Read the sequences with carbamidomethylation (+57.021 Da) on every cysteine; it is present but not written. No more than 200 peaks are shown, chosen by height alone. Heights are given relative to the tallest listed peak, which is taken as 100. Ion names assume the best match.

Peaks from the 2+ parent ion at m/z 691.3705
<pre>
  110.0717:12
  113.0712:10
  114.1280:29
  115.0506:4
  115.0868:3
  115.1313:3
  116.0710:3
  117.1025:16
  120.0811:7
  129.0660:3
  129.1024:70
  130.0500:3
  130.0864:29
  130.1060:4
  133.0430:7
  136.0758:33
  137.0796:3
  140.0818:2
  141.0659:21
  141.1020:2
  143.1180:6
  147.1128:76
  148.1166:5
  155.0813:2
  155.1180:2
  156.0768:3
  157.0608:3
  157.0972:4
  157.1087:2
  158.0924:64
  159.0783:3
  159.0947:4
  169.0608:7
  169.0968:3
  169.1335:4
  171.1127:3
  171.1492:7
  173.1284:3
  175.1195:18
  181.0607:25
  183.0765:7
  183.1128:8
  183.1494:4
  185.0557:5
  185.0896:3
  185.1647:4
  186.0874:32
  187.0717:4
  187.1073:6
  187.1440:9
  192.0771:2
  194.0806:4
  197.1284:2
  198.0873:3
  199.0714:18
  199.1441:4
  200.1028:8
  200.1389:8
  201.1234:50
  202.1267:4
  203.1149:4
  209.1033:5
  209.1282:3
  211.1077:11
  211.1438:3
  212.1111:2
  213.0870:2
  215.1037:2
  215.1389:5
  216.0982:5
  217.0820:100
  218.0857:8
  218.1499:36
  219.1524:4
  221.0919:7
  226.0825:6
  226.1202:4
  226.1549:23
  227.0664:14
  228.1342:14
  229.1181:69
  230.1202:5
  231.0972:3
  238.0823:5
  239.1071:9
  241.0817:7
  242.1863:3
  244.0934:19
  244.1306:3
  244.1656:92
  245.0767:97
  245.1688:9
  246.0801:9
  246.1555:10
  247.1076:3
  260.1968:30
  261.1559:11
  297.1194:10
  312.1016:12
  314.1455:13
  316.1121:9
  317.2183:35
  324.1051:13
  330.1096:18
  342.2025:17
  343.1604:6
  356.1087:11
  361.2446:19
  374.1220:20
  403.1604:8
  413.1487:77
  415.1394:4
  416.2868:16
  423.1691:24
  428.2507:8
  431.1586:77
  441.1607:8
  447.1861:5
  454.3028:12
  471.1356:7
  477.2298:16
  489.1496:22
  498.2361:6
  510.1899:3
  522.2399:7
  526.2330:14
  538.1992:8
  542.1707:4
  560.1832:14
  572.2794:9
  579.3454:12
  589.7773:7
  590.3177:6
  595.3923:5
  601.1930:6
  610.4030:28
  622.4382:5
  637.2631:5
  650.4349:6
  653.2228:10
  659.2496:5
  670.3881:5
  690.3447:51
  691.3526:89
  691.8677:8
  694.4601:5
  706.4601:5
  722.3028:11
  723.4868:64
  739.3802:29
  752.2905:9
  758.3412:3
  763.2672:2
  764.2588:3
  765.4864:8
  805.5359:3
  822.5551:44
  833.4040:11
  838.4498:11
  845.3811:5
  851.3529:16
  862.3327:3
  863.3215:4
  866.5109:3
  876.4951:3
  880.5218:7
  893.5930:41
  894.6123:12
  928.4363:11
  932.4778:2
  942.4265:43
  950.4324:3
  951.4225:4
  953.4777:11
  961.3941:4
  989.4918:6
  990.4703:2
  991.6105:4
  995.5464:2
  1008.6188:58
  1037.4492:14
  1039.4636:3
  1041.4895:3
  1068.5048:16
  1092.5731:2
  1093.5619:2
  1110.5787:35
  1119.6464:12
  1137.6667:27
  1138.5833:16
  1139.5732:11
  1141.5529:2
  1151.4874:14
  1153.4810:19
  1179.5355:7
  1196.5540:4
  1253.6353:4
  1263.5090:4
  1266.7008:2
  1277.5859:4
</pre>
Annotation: 129.1024 y(1)-H2O, 130.0864 y(1)-NH3, 130.1060 y(1)-H2O 13C, 147.1128 y(1), 148.1166 y(1) 13C, 217.0820 a(2), 218.0857 a(2) 13C, 226.1549 y(2)-H2O, 227.0664 b(2)-H2O, 244.1656 y(2), 245.0767 b(2), 245.1688 y(2) 13C, 246.0801 b(2) 13C, 316.1121 int. EDA, 356.1087 b(3)-H2O, 374.1220 b(3), 454.3028 y(4), 471.1356 b(4)-H2O, 489.1496 b(4), 542.1707 b(5)-H2O, 560.1832 b(5), 610.4030 y(5), 659.2496 b(6), 706.4601 y(6)-NH3, 723.4868 y(6), 805.5359 y(7)-NH3, 822.5551 y(7), 893.5930 y(8), 928.4363 b(8), 1008.6188 y(9), 1110.5787 a(10), 1119.6464 y(10)-H2O, 1137.6667 y(10), 1138.5833 b(10), 1266.7008 y(11)
Sequence: DEEDAVIRPLPK
Est. probability: 0.99
Modifications: none
Formula: C60H100N16O21
Monoisotopic mass: 1380.7249 Da
Bond coverage: 10 of 11
Stretches of unproven order: P9-L10

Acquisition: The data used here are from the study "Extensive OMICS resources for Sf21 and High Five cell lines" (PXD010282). The study's record names Spodoptera frugiperda and Trichoplusia ni. Sample conditions: strain: Sf21; material: cells; extract: tryptic peptides, high pH reversed-phase prefractionated; method: MaxQuant Andromeda peak list, HCD FTMS. The protein sample was treated with trypsin for digestion. Fragments with a clear isotope pattern were recalculated as singly charged ions.